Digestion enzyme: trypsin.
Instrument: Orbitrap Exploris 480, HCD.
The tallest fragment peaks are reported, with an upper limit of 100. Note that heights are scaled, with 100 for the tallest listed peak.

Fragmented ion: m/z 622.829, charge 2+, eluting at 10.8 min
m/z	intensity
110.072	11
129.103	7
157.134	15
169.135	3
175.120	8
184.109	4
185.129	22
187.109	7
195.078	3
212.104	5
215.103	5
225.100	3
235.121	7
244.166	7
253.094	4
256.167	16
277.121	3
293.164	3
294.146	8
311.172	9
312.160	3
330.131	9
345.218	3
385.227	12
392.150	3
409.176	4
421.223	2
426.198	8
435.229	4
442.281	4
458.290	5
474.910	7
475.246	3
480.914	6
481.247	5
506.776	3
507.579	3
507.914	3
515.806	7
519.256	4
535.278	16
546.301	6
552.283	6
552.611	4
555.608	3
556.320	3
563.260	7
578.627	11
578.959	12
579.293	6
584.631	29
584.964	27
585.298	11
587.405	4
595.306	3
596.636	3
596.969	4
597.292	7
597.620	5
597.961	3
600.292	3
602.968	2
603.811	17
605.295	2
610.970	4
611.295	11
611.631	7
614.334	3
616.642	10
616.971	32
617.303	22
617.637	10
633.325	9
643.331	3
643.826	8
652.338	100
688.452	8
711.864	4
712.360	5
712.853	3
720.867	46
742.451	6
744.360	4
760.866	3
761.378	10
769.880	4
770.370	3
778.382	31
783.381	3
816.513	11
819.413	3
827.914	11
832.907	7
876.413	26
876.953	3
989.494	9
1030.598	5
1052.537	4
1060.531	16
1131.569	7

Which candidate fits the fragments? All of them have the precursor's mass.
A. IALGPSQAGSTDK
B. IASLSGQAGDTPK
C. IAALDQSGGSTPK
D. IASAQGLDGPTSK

C, IAALDQSGGSTPK. For the b and y ions, the match counts are 3 for A, 5 for B, 10 for C and 3 for D.

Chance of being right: 99%
Peak annotations: 129.10 = y1-H2O+, 157.13 = a2+, 185.13 = b2+, 244.17 = y2+, 256.17 = b3+, 345.22 = y3+, 595.31 = b6-NH3+, 633.33 = y7+, 744.36 = y8-NH3+, 761.38 = y8+, 876.41 = y9+, 989.49 = y10+, 1060.53 = y11+, 1131.57 = y12+